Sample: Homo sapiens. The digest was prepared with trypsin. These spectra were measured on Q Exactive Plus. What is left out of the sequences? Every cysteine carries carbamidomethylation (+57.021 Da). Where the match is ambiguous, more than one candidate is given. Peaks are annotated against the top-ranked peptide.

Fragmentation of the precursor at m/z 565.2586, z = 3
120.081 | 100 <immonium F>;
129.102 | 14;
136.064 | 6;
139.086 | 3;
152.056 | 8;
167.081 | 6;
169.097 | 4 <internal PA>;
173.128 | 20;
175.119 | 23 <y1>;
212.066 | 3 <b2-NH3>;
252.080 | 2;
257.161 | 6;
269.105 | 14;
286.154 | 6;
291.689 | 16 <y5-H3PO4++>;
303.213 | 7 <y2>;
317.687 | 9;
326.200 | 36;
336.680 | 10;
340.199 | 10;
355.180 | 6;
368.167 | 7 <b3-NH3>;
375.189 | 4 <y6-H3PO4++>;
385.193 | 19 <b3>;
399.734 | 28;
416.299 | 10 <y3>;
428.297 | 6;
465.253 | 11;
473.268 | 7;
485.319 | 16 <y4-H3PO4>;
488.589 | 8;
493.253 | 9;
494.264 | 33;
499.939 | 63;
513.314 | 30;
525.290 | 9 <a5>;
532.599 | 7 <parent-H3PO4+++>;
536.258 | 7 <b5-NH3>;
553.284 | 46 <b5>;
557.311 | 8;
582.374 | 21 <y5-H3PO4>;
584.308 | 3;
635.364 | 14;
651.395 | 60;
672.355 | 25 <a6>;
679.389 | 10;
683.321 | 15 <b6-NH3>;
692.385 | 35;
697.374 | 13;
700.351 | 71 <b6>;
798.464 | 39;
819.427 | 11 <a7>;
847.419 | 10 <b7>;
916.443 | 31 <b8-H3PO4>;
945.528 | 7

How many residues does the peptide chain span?
13 residues.

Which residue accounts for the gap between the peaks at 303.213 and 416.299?
The spacing comes out at 113.086. That corresponds to leucine or isoleucine (L/I), residue mass 113.084.

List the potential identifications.
NNRPAFFS[+79.9663]PS[+79.9663]LKR
Assignment confidence: 0.99

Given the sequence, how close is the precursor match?
A theoretical m/z of 565.2586 puts the error at +0.1 ppm.

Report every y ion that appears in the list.
y1, y2 and y3.